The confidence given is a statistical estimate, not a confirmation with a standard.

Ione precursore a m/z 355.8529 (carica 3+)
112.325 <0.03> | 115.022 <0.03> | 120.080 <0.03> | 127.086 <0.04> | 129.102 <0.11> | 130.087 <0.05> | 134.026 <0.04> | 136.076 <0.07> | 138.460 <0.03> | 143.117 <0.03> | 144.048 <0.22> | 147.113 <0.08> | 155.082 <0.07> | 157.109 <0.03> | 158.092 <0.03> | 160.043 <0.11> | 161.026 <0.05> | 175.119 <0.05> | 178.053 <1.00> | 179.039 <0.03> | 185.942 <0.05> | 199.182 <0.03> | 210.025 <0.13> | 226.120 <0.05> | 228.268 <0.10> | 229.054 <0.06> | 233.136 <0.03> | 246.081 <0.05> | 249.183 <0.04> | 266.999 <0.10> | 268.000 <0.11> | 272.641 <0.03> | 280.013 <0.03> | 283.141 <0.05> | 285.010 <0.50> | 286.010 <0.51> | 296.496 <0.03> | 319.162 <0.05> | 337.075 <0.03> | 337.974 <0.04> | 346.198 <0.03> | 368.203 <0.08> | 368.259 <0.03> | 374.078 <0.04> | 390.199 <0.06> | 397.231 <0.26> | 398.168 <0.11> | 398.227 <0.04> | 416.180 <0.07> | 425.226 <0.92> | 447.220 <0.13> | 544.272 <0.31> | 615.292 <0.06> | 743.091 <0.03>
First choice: RGPGGPPGAGDK - very high
Modifications: none | Formula: C44H72N16O15 | Monoisotopic mass: 1064.5363 Da | Intensity explained: 36% | Cleavages seen: 7 of 11 | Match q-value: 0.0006 | Order not shown by the fragments: R1-G4, G10-D11
Labelled peaks:
- 129.102: y1-H2O+
- 130.087: y1-NH3+
- 147.113: y1+
- 226.120: int. PGA
- 272.641: y6++
- 283.141: int. PGAG
- 319.162: y3+
- 368.203: b4+
- 390.199: y4+
- 397.231: a5+
- 398.168: int. PGAGD
- 425.226: b5+
- 447.220: y5+
- 544.272: y6+

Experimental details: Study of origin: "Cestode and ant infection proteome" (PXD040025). Species: Temnothorax nylanderi. Protease used: trypsin. The instrument in this experiment was Q Exactive HF; ions were fragmented by HCD.